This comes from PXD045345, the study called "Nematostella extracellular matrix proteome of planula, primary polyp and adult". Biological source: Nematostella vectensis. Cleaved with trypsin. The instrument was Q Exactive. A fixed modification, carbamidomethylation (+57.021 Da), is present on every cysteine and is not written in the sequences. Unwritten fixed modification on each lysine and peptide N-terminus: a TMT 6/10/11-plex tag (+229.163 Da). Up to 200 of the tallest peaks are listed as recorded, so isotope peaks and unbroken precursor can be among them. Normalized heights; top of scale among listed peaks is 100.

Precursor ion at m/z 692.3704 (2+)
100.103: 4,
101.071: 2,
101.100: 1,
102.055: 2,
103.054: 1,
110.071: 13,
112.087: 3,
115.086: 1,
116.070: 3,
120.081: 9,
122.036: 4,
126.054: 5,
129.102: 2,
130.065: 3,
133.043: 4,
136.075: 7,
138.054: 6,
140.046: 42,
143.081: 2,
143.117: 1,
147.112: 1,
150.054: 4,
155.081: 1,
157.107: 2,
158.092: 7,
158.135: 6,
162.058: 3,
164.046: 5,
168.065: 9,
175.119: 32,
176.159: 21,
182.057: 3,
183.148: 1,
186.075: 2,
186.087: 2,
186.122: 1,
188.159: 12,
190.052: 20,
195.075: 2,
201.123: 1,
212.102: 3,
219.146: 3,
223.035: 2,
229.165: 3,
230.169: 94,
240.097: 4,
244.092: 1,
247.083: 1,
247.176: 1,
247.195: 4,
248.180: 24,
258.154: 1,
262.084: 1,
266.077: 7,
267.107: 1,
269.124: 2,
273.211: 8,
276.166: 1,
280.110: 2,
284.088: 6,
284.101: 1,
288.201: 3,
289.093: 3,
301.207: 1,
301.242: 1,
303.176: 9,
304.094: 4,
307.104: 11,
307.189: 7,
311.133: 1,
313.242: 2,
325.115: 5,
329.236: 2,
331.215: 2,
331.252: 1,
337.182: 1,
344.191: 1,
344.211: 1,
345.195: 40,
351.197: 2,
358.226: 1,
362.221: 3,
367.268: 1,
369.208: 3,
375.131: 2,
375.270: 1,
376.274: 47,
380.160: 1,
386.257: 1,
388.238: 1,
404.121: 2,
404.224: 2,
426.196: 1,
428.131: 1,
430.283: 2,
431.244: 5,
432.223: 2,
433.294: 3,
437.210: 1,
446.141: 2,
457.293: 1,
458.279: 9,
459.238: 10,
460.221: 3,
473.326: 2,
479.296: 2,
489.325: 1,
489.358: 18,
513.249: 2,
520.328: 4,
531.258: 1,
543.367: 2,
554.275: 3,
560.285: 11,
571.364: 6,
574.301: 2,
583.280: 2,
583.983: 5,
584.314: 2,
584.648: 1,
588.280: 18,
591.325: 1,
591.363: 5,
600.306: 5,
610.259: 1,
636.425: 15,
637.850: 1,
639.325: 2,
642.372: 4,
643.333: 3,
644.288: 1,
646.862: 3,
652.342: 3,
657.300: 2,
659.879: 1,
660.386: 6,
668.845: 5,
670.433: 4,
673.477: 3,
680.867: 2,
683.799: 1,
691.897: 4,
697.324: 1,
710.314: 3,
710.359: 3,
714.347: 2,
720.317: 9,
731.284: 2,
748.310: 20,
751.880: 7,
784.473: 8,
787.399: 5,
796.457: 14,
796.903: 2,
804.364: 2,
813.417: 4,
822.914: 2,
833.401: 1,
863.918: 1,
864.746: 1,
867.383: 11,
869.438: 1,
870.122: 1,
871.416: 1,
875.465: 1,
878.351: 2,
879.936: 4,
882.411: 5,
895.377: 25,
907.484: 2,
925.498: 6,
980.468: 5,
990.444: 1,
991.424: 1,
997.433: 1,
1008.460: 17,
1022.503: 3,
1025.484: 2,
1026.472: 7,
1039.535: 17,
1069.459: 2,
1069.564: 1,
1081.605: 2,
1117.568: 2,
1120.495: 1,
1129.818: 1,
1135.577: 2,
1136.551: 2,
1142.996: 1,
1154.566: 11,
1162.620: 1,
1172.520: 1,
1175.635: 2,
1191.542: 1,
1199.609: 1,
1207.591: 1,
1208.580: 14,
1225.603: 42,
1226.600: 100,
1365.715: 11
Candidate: DNECFLK [secure, 99%]
PTMs: only the fixed ones
Molecular formula: C55[13C]8H100N12[15N]2O18S
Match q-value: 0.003
Organism: Nematostella vectensis
Observed mass: 1382.726 Da
Peptide ends: one end was not made by the enzyme
Fragment matches:
* 376.274 = y1
* 489.358 = y2
* 636.425 = y3
* 796.457 = y4
* 925.498 = y5
* 1039.535 = y6
* 345.195 = b1
* 459.238 = b2
* 588.280 = b3
* 748.310 = b4
* 895.377 = b5
* 1008.460 = b6
* 907.484 = y5-H2O
* 731.284 = b4-NH3
* 878.351 = b5-NH3
* 990.444 = b6-H2O
* 431.244 = a2
* 560.285 = a3
* 720.317 = a4
* 867.383 = a5
* 980.468 = a6
* 404.121 = int. NEC
* 102.055 = Imm-E
* 120.081 = Imm-F
* 133.043 = Imm-C(cam)
* 230.169 = cleaved tag